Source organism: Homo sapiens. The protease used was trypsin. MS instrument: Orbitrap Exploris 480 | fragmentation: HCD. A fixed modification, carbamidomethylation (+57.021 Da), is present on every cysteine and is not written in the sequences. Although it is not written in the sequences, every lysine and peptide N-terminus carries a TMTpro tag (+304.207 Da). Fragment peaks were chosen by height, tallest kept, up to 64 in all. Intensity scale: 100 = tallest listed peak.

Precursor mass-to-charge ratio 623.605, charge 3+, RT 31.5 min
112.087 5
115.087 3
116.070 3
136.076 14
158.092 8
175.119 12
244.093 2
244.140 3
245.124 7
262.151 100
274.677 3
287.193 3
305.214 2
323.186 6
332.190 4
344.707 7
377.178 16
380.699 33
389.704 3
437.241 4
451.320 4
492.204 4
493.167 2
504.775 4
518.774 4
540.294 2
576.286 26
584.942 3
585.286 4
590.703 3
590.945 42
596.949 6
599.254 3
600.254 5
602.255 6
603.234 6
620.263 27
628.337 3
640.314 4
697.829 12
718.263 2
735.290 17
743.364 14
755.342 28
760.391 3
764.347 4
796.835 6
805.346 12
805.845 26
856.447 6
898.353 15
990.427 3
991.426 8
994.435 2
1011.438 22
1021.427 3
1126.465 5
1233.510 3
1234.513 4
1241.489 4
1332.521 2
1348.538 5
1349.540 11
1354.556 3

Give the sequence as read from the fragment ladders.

The 3+ precursor ion, m/z 623.605, has neutral mass 1867.793 Da.

We read the y series from the C-terminus, starting from water plus a proton (19.018):
y1 175.119: +156.101 = R
y2 262.151: +87.032 = S
y3 377.178: +115.027 = D
y4 492.204: +115.026 = D
y5 620.263: +128.059 = Q
y6 735.290: +115.027 = D
y7 898.353: +163.063 = Y
y8 1011.438: +113.085 = L/I
y9 1126.465: +115.027 = D
y10 1241.489: +115.024 = D
MH+ minus the last y ion: 627.31 = a gap that may be C(+57.02) + Y, after taking off the terminal +304.21 (this step gives no order)

That gives [627.31]DDLYDQDDSR; these steps do not settle the rest. L stands for leucine or isoleucine, which have the same mass.

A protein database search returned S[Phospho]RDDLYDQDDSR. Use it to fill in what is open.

627.31: [TMTpro]-S[Phospho]R, 627.307 by calculation
Total: 1867.791 Da calculated, 1867.793 Da from the precursor.

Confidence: 99%
Labelled peaks: y1 (175.119), y2 (262.151), y3 (377.178), y4 (492.204), y5 (620.263), y6 (735.290), y7 (898.353), y8 (1011.438), y9 (1126.465), y10 (1241.489), y1-NH3 (158.092), y2-H2O (244.140), y2-NH3 (245.124), y5-H2O (602.255), y5-NH3 (603.234), y6-NH3 (718.263), b3-H3PO4++ (323.186), b4-H3PO4 (760.391), b4-H3PO4++ (380.699), b5-H3PO4++ (437.241), b6-H3PO4++ (518.774), b7-H3PO4++ (576.286), b8-H3PO4++ (640.314), b9-H3PO4++ (697.829), b10-H3PO4++ (755.342), precursor-H3PO4+++ (590.945), internal DQ (244.093), Imm-R-NH3 (112.087), Imm-Y (136.076), whole tag (305.214)